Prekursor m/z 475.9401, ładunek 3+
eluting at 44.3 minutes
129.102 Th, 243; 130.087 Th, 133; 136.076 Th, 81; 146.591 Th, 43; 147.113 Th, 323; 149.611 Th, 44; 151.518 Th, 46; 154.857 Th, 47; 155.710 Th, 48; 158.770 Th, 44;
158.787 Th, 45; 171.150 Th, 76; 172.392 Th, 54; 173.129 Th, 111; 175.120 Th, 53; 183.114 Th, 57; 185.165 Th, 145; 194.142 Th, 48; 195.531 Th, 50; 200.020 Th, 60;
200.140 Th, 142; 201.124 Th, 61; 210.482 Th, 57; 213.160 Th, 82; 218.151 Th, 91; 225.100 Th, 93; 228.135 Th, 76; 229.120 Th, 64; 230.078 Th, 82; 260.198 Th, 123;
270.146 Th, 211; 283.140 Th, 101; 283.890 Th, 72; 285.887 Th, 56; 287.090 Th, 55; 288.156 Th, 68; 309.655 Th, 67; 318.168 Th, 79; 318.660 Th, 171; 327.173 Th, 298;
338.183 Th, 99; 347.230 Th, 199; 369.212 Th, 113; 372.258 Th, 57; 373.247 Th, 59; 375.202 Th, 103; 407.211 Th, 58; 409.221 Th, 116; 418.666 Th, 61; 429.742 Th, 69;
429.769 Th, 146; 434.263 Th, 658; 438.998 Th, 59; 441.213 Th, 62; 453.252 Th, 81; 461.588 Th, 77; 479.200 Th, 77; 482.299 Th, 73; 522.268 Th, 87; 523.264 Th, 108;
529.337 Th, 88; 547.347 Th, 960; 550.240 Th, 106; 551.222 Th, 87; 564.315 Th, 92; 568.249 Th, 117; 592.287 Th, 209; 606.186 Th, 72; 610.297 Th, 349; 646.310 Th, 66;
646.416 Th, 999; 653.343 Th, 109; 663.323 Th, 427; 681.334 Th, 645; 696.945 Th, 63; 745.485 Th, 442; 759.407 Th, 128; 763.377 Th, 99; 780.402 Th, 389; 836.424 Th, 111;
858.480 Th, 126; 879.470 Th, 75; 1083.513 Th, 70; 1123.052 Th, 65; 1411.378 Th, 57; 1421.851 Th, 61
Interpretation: LSHANSAVVLSSIK, probability 99%
Mods: none
Bond coverage: 12 of 13
From protein: AP complex subunit beta (PBANKA_1242700, A0A509AQY5)
Measured neutral mass: 1424.798 Da
Residues whose order the peaks leave open: L1-S2
Identified fragments: 646.416 [y6], 547.347 [y5], 434.263 [y4], 681.334 [b7], 745.485 [y7], 663.323 [b7-H2O], 780.402 [b8], 610.297 [b6], 147.113 [y1], 129.102 [y1-H2O], 270.146 [internal-LSS-H2O], 592.287 [b6-H2O], 347.230 [y3], 185.165 [internal-VL-CO], 130.087 [y1-NH3], 260.198 [y2], 409.221 [b4], 173.129 [a2], 653.343 [a7], 523.264 [b5], 763.377 [b8-NH3], 338.183 [b3], 225.100 [internal-SH], 529.337 [y5-H2O], 213.160 [internal-VL], 879.470 [b9], 288.156 [internal-LSS], 201.124 [b2], 373.247 [y7++], 183.114 [b2-H2O]

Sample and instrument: Species sampled: Plasmodium berghei ANKA. The study examines how the cGMP-dependent protein kinase PKG controls calcium signals in malaria parasites through its partner protein ICM1. Phosphoproteomic analysis in Plasmodium berghei gametocytes maps a densely phosphorylated ICM1 region whose phosphorylation depends on PKG activity. The sample: strain: ANKA. The proteins were cleaved with trypsin. The experiment used Orbitrap Fusion Lumos as its mass spectrometer.